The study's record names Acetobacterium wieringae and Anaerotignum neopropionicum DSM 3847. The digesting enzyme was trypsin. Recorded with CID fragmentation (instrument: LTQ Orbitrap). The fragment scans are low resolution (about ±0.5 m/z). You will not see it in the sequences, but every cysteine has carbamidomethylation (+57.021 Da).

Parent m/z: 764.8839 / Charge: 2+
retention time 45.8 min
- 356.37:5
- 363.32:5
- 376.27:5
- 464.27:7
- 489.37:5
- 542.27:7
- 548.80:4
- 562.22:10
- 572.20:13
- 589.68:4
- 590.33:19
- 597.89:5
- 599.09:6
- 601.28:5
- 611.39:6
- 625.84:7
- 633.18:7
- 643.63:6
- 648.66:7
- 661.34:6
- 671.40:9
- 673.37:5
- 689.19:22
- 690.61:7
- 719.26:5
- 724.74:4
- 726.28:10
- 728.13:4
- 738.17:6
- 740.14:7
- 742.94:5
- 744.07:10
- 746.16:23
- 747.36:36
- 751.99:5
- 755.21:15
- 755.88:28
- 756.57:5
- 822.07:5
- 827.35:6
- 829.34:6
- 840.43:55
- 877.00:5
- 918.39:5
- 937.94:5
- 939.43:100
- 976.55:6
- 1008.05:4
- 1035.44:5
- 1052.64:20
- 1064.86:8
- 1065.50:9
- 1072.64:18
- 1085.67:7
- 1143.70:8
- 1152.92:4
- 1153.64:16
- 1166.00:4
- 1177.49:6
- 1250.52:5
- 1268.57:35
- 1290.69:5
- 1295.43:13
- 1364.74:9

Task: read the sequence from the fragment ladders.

The precursor, m/z 764.8839 with charge state 2+, has neutral mass 1527.753 Da.

y series from the C-terminal end, starting value H2O + H+ (19.018):
y? 363.32: +344.30 = a gap that this step does not resolve
y? 464.27: +100.95 = T
y? 611.39: +147.12 = F
y? 726.28: +114.89 = D
y? 840.43: +114.15 = N
y? 939.43: +99.00 = V
y? 1052.64: +113.21 = L/I
y? 1153.64: +101.00 = T
y? 1268.57: +114.93 = D
Gap between the last y ion and the whole peptide (MH+): 260.19 = a mass that would fit E + M, or F + L/I, or L/I + M(+15.99), or P + Y

b ions: N-terminus first, starting mass one proton (1.007):
b? 376.27: +375.26 = a gap that this step does not resolve
b? 590.33: +214.06 = a mass that would fit D + V, or L/I + T
b? 689.19: +98.86 = V
b? 918.39: +229.20 = a mass that would fit D + N, or K/Q + T
b? 1065.50: +147.11 = F
b? 1295.43: +229.93 = a mass that would fit D + D, or E + T, or M + V
Mass difference, last b ion to MH+ minus H2O: 215.32 = a mass that would fit K/Q + S, or N + T

Between the cleavages of b 1295.43 and y 363.32, by the precursor mass: 128.98 = E

Putting the steps together: [260.19]DTLVNDFTE[215.32]. This is not a full sequence. L is written for L/I.

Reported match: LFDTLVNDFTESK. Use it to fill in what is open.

The gap of 260.19 is LF, calculated 260.152.
The gap of 215.32 is SK, calculated 215.127.
The peptide's calculated mass is 1527.746 Da.

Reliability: 99%
Annotated peaks: 939.43 y8, 840.43 y7, 1268.57 y11, 755.88 prec-H2O(2+), 689.19 b6, 1052.64 y9, 590.33 b5, 1153.64 y10, 1295.43 b11, 572.20 b5-H2O, 726.28 y6, 562.22 a5, 1364.74 b12-H2O, 671.40 b6-H2O, 1065.50 b9, 464.27 y4, 611.39 y5, 661.34 a6, 918.39 b8, 363.32 y3, 376.27 b3, 1035.44 y9-NH3, 1250.52 y11-H2O